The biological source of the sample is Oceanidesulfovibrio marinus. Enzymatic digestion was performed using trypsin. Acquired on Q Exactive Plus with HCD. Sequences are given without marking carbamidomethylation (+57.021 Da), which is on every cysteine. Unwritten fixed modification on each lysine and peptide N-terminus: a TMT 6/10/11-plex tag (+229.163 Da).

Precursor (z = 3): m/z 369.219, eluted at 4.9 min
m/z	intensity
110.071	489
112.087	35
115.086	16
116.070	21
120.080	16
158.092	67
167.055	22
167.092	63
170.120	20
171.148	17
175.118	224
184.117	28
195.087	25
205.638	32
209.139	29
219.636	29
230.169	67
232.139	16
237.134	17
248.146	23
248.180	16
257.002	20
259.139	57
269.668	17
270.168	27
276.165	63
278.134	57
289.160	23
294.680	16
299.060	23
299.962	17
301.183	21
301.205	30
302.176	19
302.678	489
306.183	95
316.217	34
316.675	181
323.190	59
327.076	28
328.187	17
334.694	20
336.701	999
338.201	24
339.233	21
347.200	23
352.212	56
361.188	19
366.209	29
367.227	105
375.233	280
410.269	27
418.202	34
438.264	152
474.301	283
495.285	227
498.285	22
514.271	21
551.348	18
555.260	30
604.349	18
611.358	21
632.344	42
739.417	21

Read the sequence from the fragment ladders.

Neutral mass 1104.635 Da (precursor m/z 369.219, 3+).

The y series is read from the C-terminus and starts from water plus a proton (19.018):
y1 175.118: +156.100 = R
y2 276.165: +101.047 = T
y3 375.233: +99.068 = V
y4 474.301: +99.068 = V
y5 611.358: +137.057 = H
y? 739.417: +128.059 = a gap, perhaps Q, or A + G
Subtracting the last y ion from MH+: 366.23 = H with the terminal +229.16

The b-ion series, read from the N-terminus, with a start of 1.007 (one proton):
b1 367.227: +366.220 = H with the terminal +229.16
b2 438.264: +71.037 = A
b3 495.285: +57.021 = G
b4 632.344: +137.059 = H

The spectrum is assigned to HAGHVVTR, calculated mass 1104.636 Da.

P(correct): 0.99
Fragment annotation: y1 +R (175.118); y2 +T (276.165); y3 +V (375.233); y4 +V (474.301); y5 +H (611.358); y5^2 (306.183); y6^2 +G (334.694); y7 +A (739.417); b1 +H (367.227); b1^2 (184.117); b2 +A (438.264); b2^2 (219.636); b3 +G (495.285); b3^2 (248.146); b4 +H (632.344); b4^2 (316.675); b5^2 +V (366.209); y1-NH3 (158.092); y2-NH3 (259.139); a1 (339.233); a2 (410.269); a4 (604.349); int. GH-CO (167.092); int. GH (195.087); int. HV-CO (209.139); int. HV (237.134); immonium H (110.071); immonium R-NH3 (112.087); whole tag (230.169)